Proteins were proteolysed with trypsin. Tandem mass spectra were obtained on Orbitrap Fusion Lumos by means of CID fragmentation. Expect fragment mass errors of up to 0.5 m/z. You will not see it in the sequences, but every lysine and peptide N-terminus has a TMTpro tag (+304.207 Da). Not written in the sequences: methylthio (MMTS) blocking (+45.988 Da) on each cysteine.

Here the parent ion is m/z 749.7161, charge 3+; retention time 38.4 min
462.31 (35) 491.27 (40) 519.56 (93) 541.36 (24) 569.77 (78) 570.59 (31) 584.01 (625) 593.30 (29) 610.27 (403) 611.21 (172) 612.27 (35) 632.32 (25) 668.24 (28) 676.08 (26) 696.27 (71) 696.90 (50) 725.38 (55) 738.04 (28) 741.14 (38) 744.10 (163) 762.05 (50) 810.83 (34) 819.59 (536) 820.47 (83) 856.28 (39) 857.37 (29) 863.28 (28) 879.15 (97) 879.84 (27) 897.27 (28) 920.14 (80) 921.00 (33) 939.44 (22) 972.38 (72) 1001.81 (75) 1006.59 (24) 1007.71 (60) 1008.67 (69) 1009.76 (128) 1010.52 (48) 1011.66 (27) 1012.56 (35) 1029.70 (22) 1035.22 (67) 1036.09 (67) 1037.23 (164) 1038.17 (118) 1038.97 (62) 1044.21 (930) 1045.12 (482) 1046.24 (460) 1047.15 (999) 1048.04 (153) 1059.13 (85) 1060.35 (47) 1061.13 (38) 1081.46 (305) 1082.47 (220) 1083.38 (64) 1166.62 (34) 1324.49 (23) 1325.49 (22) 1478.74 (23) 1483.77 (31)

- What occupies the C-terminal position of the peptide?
  That is arginine (R).

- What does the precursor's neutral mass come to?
  Result 2246.126 Da; calc: (m/z − 1.00728) × 3.

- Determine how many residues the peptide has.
  A total of 14 residues.

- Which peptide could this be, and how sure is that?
  GEKNEPQMDSNYAR, secure

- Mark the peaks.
  462.31 = b3++; 491.27 = b2+; 519.56 = b4++; 541.36 = y9++; 584.01 = b5++; 593.30 = y5-NH3+; 610.27 = y5+; 611.21 = y5+ isotope; 725.38 = y6+; 744.10 = precursor-H2O+++; 762.05 = b8++; 819.59 = b9++; 856.28 = y7+; 879.15 = y12++; 920.14 = b11++; 1009.76 = a4+; 1037.23 = b13++; 1081.46 = y9+; 1082.47 = y9+ isotope; 1166.62 = b5+; 1324.49 = y11+; 1325.49 = y11+ isotope

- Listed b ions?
  b2, b3, b4, b5, b8, b9, b11 and b13.